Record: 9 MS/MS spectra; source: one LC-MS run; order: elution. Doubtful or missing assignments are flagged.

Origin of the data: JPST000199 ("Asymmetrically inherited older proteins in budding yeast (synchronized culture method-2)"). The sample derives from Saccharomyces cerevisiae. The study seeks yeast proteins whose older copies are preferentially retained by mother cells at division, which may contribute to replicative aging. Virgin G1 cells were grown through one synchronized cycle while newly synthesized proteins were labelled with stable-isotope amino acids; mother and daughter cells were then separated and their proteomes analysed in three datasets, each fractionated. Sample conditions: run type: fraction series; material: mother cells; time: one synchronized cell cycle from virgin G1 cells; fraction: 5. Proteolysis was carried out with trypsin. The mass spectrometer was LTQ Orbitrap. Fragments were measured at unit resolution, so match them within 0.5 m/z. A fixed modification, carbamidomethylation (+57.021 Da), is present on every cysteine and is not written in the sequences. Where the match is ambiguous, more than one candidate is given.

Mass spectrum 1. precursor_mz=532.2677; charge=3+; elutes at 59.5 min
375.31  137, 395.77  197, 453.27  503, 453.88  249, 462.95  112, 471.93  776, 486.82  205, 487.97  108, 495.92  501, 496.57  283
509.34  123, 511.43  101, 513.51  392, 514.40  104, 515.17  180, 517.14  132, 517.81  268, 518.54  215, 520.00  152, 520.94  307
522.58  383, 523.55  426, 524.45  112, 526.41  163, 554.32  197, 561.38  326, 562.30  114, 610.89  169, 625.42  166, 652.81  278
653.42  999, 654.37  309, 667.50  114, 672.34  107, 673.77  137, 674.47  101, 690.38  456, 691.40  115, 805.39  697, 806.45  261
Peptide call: no reliable match

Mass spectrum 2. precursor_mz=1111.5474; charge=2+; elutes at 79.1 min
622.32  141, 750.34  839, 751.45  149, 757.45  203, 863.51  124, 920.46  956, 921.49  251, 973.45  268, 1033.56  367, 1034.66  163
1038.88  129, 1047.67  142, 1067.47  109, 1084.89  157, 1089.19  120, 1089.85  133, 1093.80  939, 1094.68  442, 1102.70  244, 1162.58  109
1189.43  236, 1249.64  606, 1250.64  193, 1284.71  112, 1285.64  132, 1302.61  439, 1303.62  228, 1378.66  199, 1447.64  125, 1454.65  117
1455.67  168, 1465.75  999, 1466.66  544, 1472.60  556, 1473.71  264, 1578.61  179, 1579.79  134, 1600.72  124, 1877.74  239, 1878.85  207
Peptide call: KTDANNISESEIGIGATSTWK (prob. 99%)
Formula: C94H152N26O36; Theoretical neutral mass: 2221.0863 Da; Precursor error: -2.7 ppm; Species: Saccharomyces cerevisiae
Matched peaks: 1465.75 -> y14; 920.46 -> y9; 750.34 -> y7; 1249.64 -> y12; 1472.60 -> b14; 1466.66 -> y14 isotope; 1302.61 -> b12; 1033.56 -> y10; 973.45 -> b9; 1473.71 -> b14 isotope; 921.49 -> y9 isotope; 1102.70 -> precursor-H2O++; 1189.43 -> b11; 1303.62 -> b12 isotope; 757.45 -> b7; 1378.66 -> y13; 1250.64 -> y12 isotope; 1455.67 -> b14-NH3; 1034.66 -> y10 isotope; 751.45 -> y7 isotope; 1047.67 -> y20++; 622.32 -> y5; 1285.64 -> b12-NH3; 1447.64 -> y14-H2O; 863.51 -> y8; 1600.72 -> b16; 1454.65 -> b14-H2O; 1162.58 -> y11

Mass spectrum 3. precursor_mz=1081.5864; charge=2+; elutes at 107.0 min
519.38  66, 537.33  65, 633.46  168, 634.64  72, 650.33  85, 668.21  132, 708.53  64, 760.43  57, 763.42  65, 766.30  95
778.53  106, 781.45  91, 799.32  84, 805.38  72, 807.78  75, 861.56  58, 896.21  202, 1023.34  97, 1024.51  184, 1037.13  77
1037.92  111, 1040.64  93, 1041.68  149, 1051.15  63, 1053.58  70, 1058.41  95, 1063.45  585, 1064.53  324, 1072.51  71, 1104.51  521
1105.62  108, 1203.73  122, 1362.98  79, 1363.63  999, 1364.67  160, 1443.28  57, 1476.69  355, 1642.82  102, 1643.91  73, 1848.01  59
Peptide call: LSIVSSVIPELYTTTNEAPK (prob. 90%)
Formula: C97H160N22O33; Theoretical neutral mass: 2161.1518 Da; Precursor error: +3.0 ppm; Species: Saccharomyces cerevisiae
Matched peaks: 1363.63 -> y12; 1476.69 -> y13; 896.21 -> b9; 1024.51 -> y9; 1364.67 -> y12 isotope; 668.21 -> b7-H2O; 781.45 -> b8-H2O; 799.32 -> b8; 1072.51 -> precursor-H2O++; 1848.01 -> b17; 861.56 -> y8; 760.43 -> y7

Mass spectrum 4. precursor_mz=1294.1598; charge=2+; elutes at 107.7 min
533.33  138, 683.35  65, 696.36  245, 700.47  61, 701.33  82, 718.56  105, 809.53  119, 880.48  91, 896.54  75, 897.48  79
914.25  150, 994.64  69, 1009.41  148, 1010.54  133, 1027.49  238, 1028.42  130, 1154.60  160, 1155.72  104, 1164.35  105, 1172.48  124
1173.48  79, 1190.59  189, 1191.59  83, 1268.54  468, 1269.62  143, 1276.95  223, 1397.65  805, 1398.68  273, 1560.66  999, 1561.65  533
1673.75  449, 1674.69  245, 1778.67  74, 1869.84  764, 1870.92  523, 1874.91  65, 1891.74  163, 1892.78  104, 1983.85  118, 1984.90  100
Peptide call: IFLETNPVLYENCNALYLSSVK (prob. 99%)
Formula: C118H183N27O36S; Theoretical neutral mass: 2586.3040 Da; Precursor error: +0.4 ppm; Species: Saccharomyces cerevisiae
Matched peaks: 1560.66 -> y13; 1397.65 -> y12; 1869.84 -> y16; 1561.65 -> y13 isotope; 1870.92 -> y16 isotope; 1268.54 -> y11; 1673.75 -> y14; 1398.68 -> y12 isotope; 696.36 -> y6; 1674.69 -> y14 isotope; 1027.49 -> b9; 1190.59 -> b10; 1891.74 -> b16; 1154.60 -> y10; 914.25 -> b8; 1009.41 -> b9-H2O; 1269.62 -> y11 isotope; 533.33 -> y5; 1028.42 -> b9 isotope; 1172.48 -> b10-H2O; 809.53 -> y7; 1983.85 -> y17; 1164.35 -> y20++; 1892.78 -> b16 isotope; 1155.72 -> y10 isotope; 1984.90 -> y17 isotope; 880.48 -> y8; 1191.59 -> b10 isotope; 701.33 -> b6-NH3; 897.48 -> b8-NH3; 896.54 -> b8-H2O; 1778.67 -> b15; 994.64 -> y9; 1874.91 -> b16-NH3; 700.47 -> b6-H2O

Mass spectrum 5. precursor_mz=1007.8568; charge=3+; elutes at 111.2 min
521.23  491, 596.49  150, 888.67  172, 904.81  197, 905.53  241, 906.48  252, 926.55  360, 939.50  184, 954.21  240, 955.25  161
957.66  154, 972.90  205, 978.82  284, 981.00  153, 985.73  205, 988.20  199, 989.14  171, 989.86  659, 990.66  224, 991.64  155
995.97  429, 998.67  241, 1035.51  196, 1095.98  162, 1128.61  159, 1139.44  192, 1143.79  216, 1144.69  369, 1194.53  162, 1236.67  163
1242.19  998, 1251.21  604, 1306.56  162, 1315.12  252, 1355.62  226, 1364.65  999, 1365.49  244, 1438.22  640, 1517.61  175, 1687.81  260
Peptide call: LNSPGSAVSLSQNYVAVGLEEGNTIQVFK (prob. 60%)
Matched peaks: 1364.65 -> b27++; 1242.19 -> b25-H2O++; 1438.22 -> b28++; 1251.21 -> b25++; 521.23 -> y4; 995.97 -> y18-H2O++; 926.55 -> b10; 1687.81 -> b17; 906.48 -> y8; 1315.12 -> b26++; 1355.62 -> b27-H2O++; 1035.51 -> y9; 1517.61 -> b15; 1194.53 -> b24++

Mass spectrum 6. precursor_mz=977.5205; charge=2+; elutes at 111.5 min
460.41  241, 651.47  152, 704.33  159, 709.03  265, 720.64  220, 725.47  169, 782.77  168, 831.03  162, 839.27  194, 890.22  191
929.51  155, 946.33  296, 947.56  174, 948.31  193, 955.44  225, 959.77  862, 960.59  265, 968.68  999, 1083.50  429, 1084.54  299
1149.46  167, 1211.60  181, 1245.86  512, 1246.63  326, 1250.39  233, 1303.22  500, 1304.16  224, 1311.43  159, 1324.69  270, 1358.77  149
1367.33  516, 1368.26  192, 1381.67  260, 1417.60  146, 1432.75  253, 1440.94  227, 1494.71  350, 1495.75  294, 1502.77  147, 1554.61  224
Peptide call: GTQLDDLQHELMISIIK (prob. 99%)
Formula: C85H144N22O28S; Theoretical neutral mass: 1953.0241 Da; Precursor error: +1.2 ppm; Species: Saccharomyces cerevisiae
Matched peaks: 968.68 -> precursor-H2O++; 1083.50 -> y9; 1494.71 -> b13; 1084.54 -> y9 isotope; 946.33 -> y8; 1495.75 -> b13 isotope; 1324.69 -> y11; 1381.67 -> b12; 460.41 -> y4; 1250.39 -> b11; 1554.61 -> y13; 720.64 -> y12++; 1211.60 -> y10; 704.33 -> y6; 929.51 -> y8-NH3

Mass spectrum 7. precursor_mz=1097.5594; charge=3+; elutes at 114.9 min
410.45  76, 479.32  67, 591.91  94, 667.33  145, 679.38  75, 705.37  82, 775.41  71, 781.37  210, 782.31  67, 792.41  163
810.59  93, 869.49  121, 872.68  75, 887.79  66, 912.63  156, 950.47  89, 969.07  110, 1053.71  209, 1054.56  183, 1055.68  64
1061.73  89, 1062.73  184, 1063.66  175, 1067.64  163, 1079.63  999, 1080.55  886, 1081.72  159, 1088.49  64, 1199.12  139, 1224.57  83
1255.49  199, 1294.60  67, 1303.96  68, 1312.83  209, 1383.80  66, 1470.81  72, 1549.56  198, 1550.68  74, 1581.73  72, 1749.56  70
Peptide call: LPATEMSPLIQLSVGSQAISTGSGALNPEYMK (prob. 60%)
Matched peaks: 781.37 -> y6; 1053.71 -> b10; 1312.83 -> b27++; 1255.49 -> b26++; 912.63 -> b18++; 667.33 -> y5; 1199.12 -> b25++; 969.07 -> b19++; 1303.96 -> b27-H2O++; 1294.60 -> b12; 782.31 -> y6 isotope

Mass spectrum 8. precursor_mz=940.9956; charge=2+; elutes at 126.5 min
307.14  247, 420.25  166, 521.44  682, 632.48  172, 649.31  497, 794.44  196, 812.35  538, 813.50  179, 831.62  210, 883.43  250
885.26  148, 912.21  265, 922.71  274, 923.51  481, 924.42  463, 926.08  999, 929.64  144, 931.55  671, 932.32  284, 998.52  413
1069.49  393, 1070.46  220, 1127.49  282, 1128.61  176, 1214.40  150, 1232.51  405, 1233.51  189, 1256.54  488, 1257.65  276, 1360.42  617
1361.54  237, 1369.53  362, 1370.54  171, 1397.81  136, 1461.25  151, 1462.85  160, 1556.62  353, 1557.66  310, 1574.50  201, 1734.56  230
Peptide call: LILTAIEEWYQTICK (prob. 99%)
Formula: C87H137N19O25S; Theoretical neutral mass: 1879.9754 Da; Precursor error: +0.7 ppm; Species: Saccharomyces cerevisiae
Matched peaks: 521.44 -> y4; 931.55 -> precursor-H2O++; 1360.42 -> b11; 812.35 -> y6; 649.31 -> y5; 1256.54 -> y9; 998.52 -> y7; 1232.51 -> b10; 1069.49 -> b9; 1369.53 -> y10; 1127.49 -> y8; 1257.65 -> y9 isotope; 883.43 -> b8; 307.14 -> y2; 1361.54 -> b11 isotope; 1070.46 -> b9 isotope; 794.44 -> y6-H2O; 1233.51 -> b10 isotope; 813.50 -> y6 isotope; 1128.61 -> y8 isotope; 1370.54 -> y10 isotope; 420.25 -> y3; 1214.40 -> b10-H2O

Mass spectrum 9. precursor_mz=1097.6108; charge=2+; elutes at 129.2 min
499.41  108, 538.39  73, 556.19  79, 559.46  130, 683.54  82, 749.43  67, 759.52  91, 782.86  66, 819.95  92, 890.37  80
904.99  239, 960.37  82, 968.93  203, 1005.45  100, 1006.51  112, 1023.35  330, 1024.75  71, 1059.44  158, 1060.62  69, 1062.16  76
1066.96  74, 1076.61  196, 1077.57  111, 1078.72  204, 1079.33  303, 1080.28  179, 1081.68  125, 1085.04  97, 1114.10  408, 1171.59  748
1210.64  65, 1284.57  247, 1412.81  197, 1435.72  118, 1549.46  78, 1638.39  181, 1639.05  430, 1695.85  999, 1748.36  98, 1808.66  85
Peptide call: SGIQLGPEQLAPLMTVLGLEK (prob. 99%)
Formula: C98H168N24O30S; Theoretical neutral mass: 2193.2079 Da; Precursor error: -0.4 ppm; Species: Saccharomyces cerevisiae
Matched peaks: 1695.85 -> y16; 1171.59 -> y11; 1639.05 -> y15; 1023.35 -> b10; 1284.57 -> y12; 904.99 -> y17++; 968.93 -> y18++; 1412.81 -> y13; 1076.61 -> b11-H2O; 559.46 -> y5; 1435.72 -> b14; 1006.51 -> b10-NH3; 499.41 -> b5; 1005.45 -> b10-H2O; 819.95 -> y15++; 759.52 -> y7; 890.37 -> y8; 556.19 -> b6; 538.39 -> b6-H2O